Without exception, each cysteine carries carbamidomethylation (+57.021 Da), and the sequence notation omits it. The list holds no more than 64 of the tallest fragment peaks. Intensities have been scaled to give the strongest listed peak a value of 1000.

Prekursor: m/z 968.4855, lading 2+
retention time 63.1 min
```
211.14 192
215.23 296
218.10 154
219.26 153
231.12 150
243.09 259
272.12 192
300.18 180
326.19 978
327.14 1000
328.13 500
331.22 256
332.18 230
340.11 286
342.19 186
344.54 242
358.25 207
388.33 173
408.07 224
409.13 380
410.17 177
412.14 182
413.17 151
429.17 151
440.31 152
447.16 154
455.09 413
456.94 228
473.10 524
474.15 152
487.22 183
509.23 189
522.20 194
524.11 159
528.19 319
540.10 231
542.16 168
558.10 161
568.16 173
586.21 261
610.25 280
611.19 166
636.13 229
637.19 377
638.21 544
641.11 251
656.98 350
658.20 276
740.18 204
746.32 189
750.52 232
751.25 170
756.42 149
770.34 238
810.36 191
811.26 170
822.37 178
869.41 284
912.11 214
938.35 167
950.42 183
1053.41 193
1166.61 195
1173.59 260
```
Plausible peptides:
* EIDDILADLQSLTSQM[Oxidation]K (prob. 99%)
Elemental formula: C81H138N20O32S
Calculated monoisotopic mass: 1934.9507 Da
Matched intensity: 22%
Bonds covered: 9 of 16
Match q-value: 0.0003
Source protein: Chromosome-anchoring protein RacA (racA, P45870)
Protein positions: 136-152
Annotated peaks: 243.09 b2; 340.11 b3-H2O; 358.25 b3; 455.09 b4-H2O; 473.10 b4; 474.15 b4 iso1; 509.23 y4; 568.16 b5-H2O; 586.21 b5; 610.25 y5; 770.34 b7; 810.36 y7; 938.35 y8; 1166.61 y10

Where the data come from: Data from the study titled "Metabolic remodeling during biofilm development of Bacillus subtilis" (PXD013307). Sample species: Bacillus subtilis subsp. subtilis NCIB 3610 = ATCC 6051 = DSM 10. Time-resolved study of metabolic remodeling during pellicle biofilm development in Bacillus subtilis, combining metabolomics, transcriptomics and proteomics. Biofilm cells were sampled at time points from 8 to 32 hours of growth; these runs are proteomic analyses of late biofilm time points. Sample conditions: strain: NCIB 3610; material: pellicle biofilm cells; time: 28 h. The proteins underwent trypsin digestion. Peptide fragmentation: HCD. Expect fragment mass errors of up to 0.5 m/z.